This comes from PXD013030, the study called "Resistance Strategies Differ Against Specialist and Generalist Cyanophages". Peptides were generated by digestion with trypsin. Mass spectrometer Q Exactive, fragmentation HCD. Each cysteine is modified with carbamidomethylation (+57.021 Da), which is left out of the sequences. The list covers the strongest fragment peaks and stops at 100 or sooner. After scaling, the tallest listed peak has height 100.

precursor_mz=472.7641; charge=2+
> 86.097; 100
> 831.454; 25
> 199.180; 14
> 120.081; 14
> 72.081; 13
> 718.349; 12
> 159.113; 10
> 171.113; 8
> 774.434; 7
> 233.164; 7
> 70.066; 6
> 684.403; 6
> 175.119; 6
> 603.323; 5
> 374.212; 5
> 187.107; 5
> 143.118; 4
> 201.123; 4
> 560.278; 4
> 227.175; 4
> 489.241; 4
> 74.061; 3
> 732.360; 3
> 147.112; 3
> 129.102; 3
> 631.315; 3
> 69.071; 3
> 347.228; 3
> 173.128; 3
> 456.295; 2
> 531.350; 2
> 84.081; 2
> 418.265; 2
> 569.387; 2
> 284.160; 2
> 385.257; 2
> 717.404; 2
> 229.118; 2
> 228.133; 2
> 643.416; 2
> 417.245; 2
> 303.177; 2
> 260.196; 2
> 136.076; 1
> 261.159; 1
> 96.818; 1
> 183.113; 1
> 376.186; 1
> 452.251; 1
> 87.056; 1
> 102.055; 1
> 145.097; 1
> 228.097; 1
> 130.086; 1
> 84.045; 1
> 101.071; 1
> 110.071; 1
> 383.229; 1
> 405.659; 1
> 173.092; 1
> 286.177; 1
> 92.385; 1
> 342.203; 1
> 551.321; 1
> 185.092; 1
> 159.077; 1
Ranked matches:
1) LLDWLER, probability 0.80
Observed mass: 943.514 Da
Matched peaks: 84.045: E-H2O immonium; 86.097: L/I immonium; 102.055: E immonium; 175.119: y1+; 199.180: a2+; 201.123: internal LD-CO; 227.175: b2+; 229.118: internal LD; 342.203: b3+; 417.245: y3+; 603.323: y4+; 718.349: y5+
Likely interfering peptide: SVVTTVVTAADAAGR/3 at m/z 473.26, with 187.107: b2+; 286.177: b3+; 303.177: y3+; 374.212: y4+; 489.241: y5+; 560.278: y6+; 631.315: y7+; 732.360: y8+